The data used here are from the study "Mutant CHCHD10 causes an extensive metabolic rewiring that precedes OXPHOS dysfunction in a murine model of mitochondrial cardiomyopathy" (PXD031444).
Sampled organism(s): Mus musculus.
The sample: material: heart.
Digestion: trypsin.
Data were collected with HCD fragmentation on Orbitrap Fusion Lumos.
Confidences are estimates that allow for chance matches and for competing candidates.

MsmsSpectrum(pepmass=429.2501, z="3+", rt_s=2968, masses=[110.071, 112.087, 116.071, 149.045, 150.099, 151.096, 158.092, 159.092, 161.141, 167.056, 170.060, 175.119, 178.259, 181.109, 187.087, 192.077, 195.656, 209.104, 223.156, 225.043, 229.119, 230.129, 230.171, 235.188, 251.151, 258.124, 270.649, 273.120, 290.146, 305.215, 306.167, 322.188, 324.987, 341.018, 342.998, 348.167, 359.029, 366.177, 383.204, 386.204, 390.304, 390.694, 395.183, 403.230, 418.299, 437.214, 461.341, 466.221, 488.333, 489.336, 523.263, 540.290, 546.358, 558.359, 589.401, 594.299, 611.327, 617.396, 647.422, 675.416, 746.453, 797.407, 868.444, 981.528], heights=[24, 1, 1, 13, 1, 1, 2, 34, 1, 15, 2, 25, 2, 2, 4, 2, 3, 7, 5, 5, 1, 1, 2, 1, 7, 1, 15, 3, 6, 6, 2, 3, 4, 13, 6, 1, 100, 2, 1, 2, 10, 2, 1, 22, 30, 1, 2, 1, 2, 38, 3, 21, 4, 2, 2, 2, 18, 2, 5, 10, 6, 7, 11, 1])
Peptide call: [+304.2071]-IAWAHLDR
Est. probability: 0.99
Not ruled out: none
Modifications: a TMTpro tag on the N-terminus
Share of listed intensity explained: 64%
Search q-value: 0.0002
Protein: Transcription elongation factor, mitochondrial (Tefm, Q5SSK3)
Protein positions: 182-189
Species: Mus musculus
Precursor neutral mass: 1284.728 Da
Stretches of unproven order: none
Peaks accounted for:
y1 175.119
y2 290.146
y3 403.230
y4 540.290
y4++ 270.649
y5 611.327
y5++ 306.167
y6 797.407
y7 868.444
b1 418.299
b2 489.336
b3 675.416
b4 746.453
y1-NH3 158.092
y2-NH3 273.120
y3-NH3 386.204
y4-NH3 523.263
y5-NH3 594.299
y6-NH3++ 390.694
a1 390.304
a2 461.341
a3 647.422
int(AH-CO) 181.109
int(AH) 209.104
int(HL-CO) 223.156
int(LD) 229.119
int(AW-CO) 230.129
int(HL) 251.151
int(AW) 258.124
int(AHL) 322.188
int(HLD) 366.177
int(WAH) 395.183
int(AHLD) 437.214
int(AWAH) 466.221
immonium H 110.071
immonium R-NH3 112.087
immonium W 159.092
intact tag 305.215